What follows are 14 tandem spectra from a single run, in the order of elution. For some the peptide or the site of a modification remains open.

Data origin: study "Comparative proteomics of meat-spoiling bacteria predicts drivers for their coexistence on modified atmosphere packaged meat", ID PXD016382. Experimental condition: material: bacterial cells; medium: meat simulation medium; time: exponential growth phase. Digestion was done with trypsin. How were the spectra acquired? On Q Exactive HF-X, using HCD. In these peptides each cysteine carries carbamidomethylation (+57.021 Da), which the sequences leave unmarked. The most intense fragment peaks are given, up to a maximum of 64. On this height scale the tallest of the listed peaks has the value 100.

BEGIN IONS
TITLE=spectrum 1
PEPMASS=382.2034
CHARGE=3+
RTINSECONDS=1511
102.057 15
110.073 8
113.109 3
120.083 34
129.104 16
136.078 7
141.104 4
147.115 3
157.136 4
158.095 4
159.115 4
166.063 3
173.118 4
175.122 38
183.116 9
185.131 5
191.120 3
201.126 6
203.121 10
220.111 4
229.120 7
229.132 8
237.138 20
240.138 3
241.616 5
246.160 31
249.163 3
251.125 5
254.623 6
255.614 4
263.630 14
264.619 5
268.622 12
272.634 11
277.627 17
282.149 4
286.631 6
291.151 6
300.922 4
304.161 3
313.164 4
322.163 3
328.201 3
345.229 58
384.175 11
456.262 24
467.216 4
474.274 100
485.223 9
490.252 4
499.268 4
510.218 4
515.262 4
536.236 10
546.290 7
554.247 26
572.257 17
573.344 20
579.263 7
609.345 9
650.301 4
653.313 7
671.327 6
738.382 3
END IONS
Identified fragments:
* 102.057 = immonium E
* 110.073 = immonium H
* 158.095 = y1-NH3
* 173.118 = y3^2
* 175.122 = y1
* 201.126 = int VE-CO
* 229.120 = int VE
* 229.132 = y2-NH3
* 237.138 = b2
* 246.160 = y2
* 277.627 = b5-H2O^2
* 286.631 = b5^2
* 328.201 = y3-NH3
* 345.229 = y3
* 384.175 = b3
* 456.262 = y4-H2O
* 467.216 = b4-H2O
* 474.274 = y4
* 485.223 = b4
* 554.247 = b5-H2O
* 572.257 = b5
* 573.344 = y5
* 653.313 = b6-H2O
* 671.327 = b6
Best hit: VHM[Oxidation]TSVEVAR
Confidence: almost certain, 99%

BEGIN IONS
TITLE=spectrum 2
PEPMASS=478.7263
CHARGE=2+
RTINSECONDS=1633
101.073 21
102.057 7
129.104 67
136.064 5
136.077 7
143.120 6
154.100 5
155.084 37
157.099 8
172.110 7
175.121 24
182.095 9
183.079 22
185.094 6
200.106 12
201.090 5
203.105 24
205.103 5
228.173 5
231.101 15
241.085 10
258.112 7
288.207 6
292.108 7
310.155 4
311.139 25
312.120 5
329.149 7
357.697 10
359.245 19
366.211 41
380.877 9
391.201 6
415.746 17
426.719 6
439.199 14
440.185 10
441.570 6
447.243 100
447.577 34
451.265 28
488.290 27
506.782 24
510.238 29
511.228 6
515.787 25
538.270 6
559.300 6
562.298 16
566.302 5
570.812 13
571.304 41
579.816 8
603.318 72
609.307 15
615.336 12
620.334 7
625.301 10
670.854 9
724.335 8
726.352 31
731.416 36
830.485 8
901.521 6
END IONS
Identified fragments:
* 102.057 = immonium E
* 175.121 = y1
* 203.105 = a2
* 231.101 = b2
* 391.201 = y3
* 538.270 = y4
* 625.301 = y5
* 726.352 = y6
Best hit: TETSFSER
Confidence: highly likely, 90%

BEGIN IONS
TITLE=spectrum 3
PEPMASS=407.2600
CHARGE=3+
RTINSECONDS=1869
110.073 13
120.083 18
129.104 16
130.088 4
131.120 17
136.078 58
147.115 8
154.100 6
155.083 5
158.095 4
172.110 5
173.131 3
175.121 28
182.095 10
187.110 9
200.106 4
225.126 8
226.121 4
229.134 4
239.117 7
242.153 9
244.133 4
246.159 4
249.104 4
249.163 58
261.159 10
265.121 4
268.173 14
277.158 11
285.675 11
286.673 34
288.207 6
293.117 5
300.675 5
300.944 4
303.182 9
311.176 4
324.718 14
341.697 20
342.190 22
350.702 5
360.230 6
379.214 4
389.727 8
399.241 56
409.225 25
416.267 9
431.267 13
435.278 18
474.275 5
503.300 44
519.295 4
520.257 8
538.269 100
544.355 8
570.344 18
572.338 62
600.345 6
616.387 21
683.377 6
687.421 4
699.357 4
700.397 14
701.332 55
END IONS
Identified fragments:
* 110.073 = immonium H
* 129.104 = y1-H2O
* 130.088 = y1-NH3
* 147.115 = y1
* 239.117 = b2
* 244.133 = y2-NH3
* 261.159 = y2
* 360.230 = y3
* 431.267 = y4
* 544.355 = y5
Best hit: THKPVLLAVNK
Confidence: highly likely, 90%
Probably mixed in: QAISIQR (2+), giving y1 175.121, b2 200.106, y2 303.182, y3 416.267, y4 503.300, y5 616.387, y6 687.421

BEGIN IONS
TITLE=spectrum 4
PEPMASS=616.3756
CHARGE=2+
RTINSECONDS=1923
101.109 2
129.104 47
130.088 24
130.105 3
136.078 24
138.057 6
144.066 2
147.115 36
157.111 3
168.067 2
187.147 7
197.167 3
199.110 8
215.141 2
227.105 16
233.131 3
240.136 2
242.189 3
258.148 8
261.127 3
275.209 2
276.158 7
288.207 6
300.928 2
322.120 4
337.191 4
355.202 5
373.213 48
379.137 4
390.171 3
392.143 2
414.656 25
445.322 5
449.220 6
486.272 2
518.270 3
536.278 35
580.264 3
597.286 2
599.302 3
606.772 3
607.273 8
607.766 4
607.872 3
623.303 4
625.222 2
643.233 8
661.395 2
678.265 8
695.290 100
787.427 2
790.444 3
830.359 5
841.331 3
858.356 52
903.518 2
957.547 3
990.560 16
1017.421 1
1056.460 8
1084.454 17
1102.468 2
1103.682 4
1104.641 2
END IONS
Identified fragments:
* 101.109 = a1
* 129.104 = y1-H2O
* 130.088 = y1-NH3
* 147.115 = y1
* 242.189 = b2
* 275.209 = y2
* 445.322 = y4
* 661.395 = y6
* 787.427 = b7
* 790.444 = y7
* 903.518 = y8
* 957.547 = b9
* 990.560 = y9
Best hit: KISIETDGLKK
Confidence: highly likely, 90%
Probably mixed in: RYEMDYPEK (2+), giving y2 276.158, y3 373.213, b3 449.220, y4 536.278, b4 580.264, b5 695.290, b6 858.356, b8 1084.454

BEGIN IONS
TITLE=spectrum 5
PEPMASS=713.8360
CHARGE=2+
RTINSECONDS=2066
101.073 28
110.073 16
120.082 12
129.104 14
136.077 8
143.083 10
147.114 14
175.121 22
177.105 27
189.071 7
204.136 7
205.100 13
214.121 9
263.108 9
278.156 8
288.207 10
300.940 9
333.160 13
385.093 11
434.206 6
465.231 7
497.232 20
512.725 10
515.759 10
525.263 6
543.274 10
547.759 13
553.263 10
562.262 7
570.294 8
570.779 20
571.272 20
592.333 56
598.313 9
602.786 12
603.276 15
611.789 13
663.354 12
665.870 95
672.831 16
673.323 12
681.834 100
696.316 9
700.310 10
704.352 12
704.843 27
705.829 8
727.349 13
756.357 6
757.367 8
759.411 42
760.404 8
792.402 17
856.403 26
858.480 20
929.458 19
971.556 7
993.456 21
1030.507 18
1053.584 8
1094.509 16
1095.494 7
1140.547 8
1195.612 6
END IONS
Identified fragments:
* 101.073 = immonium Q
* 110.073 = immonium H
* 120.082 = immonium F
* 136.077 = immonium Y
* 175.121 = y1
* 177.105 = a2
* 205.100 = b2
* 333.160 = b3
* 434.206 = b4
* 465.231 = y7-CH4SO^2
* 497.232 = y7^2
* 515.759 = y8-CH4SO^2
* 543.274 = a5
* 547.759 = y8^2
* 553.263 = b9^2
* 571.272 = b5
* 598.313 = y4
* 602.786 = y9-H2O^2
* 603.276 = y9-NH3^2
* 611.789 = y9^2
* 663.354 = y5-CH4SO
* 681.834 = parent-CH4SO^2
* 700.310 = b6
* 704.843 = parent-H2O^2
* 727.349 = y5
* 792.402 = y6-CH4SO
* 856.403 = y6
* 929.458 = y7-CH4SO
* 993.456 = y7
* 1030.507 = y8-CH4SO
* 1094.509 = y8
Best hit: GFQTHEEYLM[Oxidation]R
Confidence: almost certain, 98%

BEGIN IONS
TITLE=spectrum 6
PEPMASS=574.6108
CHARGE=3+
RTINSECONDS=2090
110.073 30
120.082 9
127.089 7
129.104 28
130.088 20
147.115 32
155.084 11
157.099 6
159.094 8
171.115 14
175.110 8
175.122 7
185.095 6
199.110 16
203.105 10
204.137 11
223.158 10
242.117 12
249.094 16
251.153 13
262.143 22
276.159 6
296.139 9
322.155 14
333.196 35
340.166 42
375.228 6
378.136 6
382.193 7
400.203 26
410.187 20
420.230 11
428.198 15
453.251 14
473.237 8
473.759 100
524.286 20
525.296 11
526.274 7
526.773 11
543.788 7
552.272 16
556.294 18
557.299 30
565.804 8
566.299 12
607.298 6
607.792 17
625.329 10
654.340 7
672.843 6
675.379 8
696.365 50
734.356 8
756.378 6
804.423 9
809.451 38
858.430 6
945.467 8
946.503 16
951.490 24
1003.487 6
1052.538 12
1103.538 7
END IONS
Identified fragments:
* 110.073 = immonium H
* 120.082 = immonium F
* 175.122 = y1
* 185.095 = b2-CH4SO
* 249.094 = b2
* 378.136 = b3
* 473.237 = y8^2
* 525.296 = y4
* 552.272 = y10^2
* 607.298 = y11-H2O^2
* 607.792 = y11-NH3^2
* 654.340 = y5
* 672.843 = y12^2
* 858.430 = y7
* 945.467 = y8
* 1103.538 = y10
Best hit: M[Oxidation]TELQGTSGFEHNVR
Confidence: almost certain, 99%
Probably mixed in: TTHIASYLDK (2+), giving y1 147.115, b2 203.105, y2 262.143, b3 340.166, y3 375.228, b4 453.251, b5 524.286, y5 625.329, y6 696.365, y7 809.451

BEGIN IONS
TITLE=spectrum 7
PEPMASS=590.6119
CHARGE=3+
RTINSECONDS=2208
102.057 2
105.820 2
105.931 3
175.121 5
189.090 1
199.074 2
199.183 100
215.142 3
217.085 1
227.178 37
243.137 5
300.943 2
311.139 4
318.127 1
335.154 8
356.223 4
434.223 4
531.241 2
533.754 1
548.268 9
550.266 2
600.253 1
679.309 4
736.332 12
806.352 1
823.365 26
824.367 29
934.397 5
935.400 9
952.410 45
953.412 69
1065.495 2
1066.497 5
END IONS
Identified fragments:
* 548.268 = b5
Best hit: VGEVYCVVGCGGDRDK
Confidence: about even, 60%
Other possibilities: none of these (about even, 40%)

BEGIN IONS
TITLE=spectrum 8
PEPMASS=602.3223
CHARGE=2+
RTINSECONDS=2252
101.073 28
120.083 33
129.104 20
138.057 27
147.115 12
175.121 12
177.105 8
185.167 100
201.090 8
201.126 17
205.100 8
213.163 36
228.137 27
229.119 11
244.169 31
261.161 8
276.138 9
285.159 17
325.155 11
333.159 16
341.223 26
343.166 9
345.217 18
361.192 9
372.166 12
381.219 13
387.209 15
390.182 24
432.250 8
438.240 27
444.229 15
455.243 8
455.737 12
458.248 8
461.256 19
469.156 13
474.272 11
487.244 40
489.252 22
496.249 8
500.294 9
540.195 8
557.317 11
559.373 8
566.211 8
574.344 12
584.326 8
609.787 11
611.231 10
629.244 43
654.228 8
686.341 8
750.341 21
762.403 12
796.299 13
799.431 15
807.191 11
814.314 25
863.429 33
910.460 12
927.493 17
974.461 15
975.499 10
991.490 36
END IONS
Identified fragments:
* 101.073 = immonium Q
* 129.104 = y1-H2O
* 147.115 = y1
* 185.167 = a2
* 213.163 = b2
* 244.169 = y2
* 341.223 = b3
* 345.217 = y3
* 487.244 = y8-H2O^2
* 496.249 = y8^2
* 686.341 = y6-CH4SO
* 750.341 = y6
* 799.431 = y7-CH4SO
* 863.429 = y7
* 927.493 = y8-CH4SO
* 974.461 = y8-NH3
* 991.490 = y8
Best hit: LVQLM[Oxidation]EETPK
Confidence: highly likely, 90%

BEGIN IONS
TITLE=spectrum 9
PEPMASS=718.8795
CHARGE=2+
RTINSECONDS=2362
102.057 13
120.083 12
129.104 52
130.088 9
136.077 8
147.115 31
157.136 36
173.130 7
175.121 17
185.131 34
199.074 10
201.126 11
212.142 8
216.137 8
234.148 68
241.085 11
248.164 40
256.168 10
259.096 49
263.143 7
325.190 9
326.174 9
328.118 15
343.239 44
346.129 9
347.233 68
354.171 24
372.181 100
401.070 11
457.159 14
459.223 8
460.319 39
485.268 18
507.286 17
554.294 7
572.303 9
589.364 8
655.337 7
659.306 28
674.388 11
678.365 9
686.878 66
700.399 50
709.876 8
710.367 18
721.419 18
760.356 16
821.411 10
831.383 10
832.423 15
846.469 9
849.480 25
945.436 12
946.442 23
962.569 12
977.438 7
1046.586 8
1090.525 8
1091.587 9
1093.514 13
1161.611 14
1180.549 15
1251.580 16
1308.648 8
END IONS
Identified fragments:
* 102.057 = immonium E
* 129.104 = y1-H2O
* 130.088 = y1-NH3
* 147.115 = y1
* 212.142 = b2-CH4SO
* 248.164 = y2
* 347.233 = y3
* 460.319 = y4
* 572.303 = y10-H2O^2
* 589.364 = y5
* 686.878 = parent-CH4SO^2
* 700.399 = y6-NH3
* 709.876 = parent-H2O^2
* 710.367 = parent-NH3^2
* 846.469 = y7
* 977.438 = b8
* 1046.586 = y9
* 1090.525 = b9
* 1161.611 = y10
* 1308.648 = y11
Best hit: KM[Oxidation]DSLEQELVTK
Confidence: almost certain, 99%
Probably mixed in: AIASFNATPEEER (2+), giving y1 175.121, b2 185.131, b3 256.168, y5 659.306, y6 760.356, y8 945.436

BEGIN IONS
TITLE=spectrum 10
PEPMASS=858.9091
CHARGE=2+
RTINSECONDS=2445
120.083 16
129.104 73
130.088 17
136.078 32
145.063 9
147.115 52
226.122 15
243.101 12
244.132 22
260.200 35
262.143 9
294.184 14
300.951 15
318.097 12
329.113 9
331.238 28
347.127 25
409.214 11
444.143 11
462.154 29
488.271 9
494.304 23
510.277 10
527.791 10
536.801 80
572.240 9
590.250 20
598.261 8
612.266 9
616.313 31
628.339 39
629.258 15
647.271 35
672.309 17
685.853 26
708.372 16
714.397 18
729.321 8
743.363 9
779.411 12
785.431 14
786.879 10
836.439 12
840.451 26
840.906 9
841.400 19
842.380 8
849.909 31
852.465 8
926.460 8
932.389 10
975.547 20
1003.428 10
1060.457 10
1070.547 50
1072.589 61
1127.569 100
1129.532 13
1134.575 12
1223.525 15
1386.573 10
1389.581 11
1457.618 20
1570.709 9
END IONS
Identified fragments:
* 129.104 = y1-H2O
* 130.088 = y1-NH3
* 136.078 = immonium Y
* 145.063 = b2
* 147.115 = y1
* 244.132 = int DK
* 260.200 = y2
* 318.097 = int SDD
* 329.113 = b4-H2O
* 331.238 = y3
* 347.127 = b4
* 444.143 = b5-H2O
* 462.154 = b5
* 494.304 = y4
* 572.240 = b6-H2O
* 590.250 = b6
* 612.266 = b13^2
* 628.339 = y12^2
* 629.258 = b7-H2O
* 647.271 = b7
* 685.853 = y13^2
* 714.397 = y6
* 743.363 = y14^2
* 785.431 = y7
* 786.879 = y15^2
* 849.909 = parent-H2O^2
* 932.389 = b10
* 1003.428 = b11
* 1060.457 = b12
* 1070.547 = y10
* 1127.569 = y11
* 1223.525 = b13
* 1386.573 = b14
* 1457.618 = b15
* 1570.709 = b16
Best hit: GSSDDKGPGMAGYYALK
Confidence: almost certain, 99%

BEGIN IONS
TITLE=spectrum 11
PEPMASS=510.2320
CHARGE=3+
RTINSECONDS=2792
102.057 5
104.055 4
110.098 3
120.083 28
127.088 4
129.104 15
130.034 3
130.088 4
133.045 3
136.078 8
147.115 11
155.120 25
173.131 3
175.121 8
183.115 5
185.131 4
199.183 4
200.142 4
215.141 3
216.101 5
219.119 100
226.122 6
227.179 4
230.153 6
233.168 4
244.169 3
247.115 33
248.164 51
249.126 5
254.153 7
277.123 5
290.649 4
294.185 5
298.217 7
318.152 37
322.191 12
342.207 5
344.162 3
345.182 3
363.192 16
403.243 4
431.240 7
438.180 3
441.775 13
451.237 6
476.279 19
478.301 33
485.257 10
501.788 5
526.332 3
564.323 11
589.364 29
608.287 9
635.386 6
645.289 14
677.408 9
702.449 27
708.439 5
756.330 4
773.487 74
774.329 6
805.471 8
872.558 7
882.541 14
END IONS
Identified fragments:
* 102.057 = immonium E
* 120.083 = immonium F
* 133.045 = immonium C(cam)
* 136.078 = immonium Y
* 175.121 = y1
* 322.191 = y2
* 438.180 = b4
* 485.257 = y3
* 608.287 = b6
* 645.289 = y4
* 756.330 = y5-H2O
* 774.329 = y5
Best hit: ADNHAVFECYFR
Confidence: highly likely, 90%
Probably mixed in: M[Oxidation]VAILLDTK (2+), giving y1 147.115, b2 247.115, y2 248.164, b3 318.152, y3 363.192, b4 431.240, y4 476.279, y5 589.364, y6 702.449, y7 773.487, y8 872.558

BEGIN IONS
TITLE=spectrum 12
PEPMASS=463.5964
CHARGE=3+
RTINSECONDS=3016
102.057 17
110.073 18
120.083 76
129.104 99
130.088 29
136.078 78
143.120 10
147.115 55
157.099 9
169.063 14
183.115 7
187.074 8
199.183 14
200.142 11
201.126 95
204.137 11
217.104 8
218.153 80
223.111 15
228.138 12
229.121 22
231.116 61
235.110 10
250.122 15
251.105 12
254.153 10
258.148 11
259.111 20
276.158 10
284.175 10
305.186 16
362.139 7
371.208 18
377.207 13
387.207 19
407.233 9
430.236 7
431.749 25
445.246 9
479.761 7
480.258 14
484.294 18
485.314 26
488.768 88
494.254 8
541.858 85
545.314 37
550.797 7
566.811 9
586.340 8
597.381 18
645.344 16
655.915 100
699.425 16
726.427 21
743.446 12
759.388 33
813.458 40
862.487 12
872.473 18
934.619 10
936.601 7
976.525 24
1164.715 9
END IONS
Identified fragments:
* 102.057 = a1
* 129.104 = y1-H2O
* 130.088 = y1-NH3
* 136.078 = immonium Y
* 147.115 = y1
* 169.063 = b2-H2O
* 187.074 = b2
* 200.142 = y2-H2O
* 201.126 = y2-NH3
* 218.153 = y2
* 430.236 = y4
* 431.749 = y7^2
* 479.761 = y8-H2O^2
* 480.258 = y8-NH3^2
* 488.768 = y8^2
* 545.314 = y9^2
* 586.340 = y5
* 699.425 = y6
* 862.487 = y7
Best hit: EGLLNYLRPDAK
Confidence: almost certain, 99%

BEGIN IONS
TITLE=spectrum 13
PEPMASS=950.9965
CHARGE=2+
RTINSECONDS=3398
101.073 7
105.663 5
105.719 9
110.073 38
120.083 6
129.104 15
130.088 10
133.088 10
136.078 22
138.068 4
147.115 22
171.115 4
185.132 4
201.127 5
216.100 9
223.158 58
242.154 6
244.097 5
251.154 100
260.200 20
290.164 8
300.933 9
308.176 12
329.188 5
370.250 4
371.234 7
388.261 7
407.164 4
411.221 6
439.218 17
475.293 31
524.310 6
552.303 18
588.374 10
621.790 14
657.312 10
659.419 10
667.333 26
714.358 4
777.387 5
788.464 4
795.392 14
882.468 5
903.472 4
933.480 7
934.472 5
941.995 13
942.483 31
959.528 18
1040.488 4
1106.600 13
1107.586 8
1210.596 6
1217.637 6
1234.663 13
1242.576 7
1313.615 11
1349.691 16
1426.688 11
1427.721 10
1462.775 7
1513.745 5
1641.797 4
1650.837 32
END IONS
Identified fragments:
* 101.073 = immonium Q
* 110.073 = immonium H
* 120.083 = immonium F
* 129.104 = y1-H2O
* 130.088 = y1-NH3
* 147.115 = y1
* 171.115 = int LG
* 185.132 = int AL
* 201.127 = int LS
* 216.100 = int SQ
* 223.158 = a2
* 242.154 = int QL
* 244.097 = int DQ
* 251.154 = b2
* 260.200 = y2
* 290.164 = b3-H2O
* 308.176 = b3
* 329.188 = int LSQ
* 370.250 = y3-H2O
* 371.234 = y3-NH3
* 388.261 = y3
* 411.221 = a4
* 439.218 = b4
* 475.293 = y4
* 524.310 = a5
* 552.303 = b5
* 588.374 = y5
* 621.790 = b11^2
* 657.312 = b12^2
* 659.419 = y6
* 667.333 = b6
* 777.387 = b7-H2O
* 788.464 = y7
* 795.392 = b7
* 882.468 = y16^2
* 941.995 = parent-H2O^2
* 942.483 = parent-NH3^2
* 959.528 = y9
* 1106.600 = y10
* 1217.637 = y11-NH3
* 1234.663 = y11
* 1242.576 = b11
* 1313.615 = b12
* 1349.691 = y12
* 1426.688 = b13
* 1462.775 = y13
* 1513.745 = b14
* 1641.797 = b15
* 1650.837 = y15
Best hit: HLGMLDQFGNEALSQLK
Confidence: almost certain, 99%

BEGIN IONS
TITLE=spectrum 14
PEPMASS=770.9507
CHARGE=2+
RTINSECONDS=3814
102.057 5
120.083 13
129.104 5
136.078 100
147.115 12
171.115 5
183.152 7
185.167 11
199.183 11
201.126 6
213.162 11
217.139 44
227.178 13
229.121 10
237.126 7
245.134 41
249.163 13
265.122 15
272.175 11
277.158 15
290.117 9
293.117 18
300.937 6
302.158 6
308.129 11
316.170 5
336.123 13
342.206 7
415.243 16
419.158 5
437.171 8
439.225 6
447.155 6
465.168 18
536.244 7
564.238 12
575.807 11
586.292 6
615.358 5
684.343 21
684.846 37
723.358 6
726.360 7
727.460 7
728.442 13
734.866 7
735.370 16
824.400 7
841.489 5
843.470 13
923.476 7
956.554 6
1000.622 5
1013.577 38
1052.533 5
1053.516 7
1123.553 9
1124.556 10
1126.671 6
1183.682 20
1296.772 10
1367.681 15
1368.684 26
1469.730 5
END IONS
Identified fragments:
* 102.057 = immonium E
* 217.139 = a2
* 245.134 = b2
* 272.175 = y2
* 342.206 = int LDL
* 415.243 = b4
* 615.358 = y5
* 728.442 = y6
* 843.470 = y7
* 956.554 = y8
* 1013.577 = y9
* 1126.671 = y10
* 1183.682 = y11
* 1296.772 = y12
Best hit: MIIGIGLDLTEIPR
Confidence: almost certain, 99%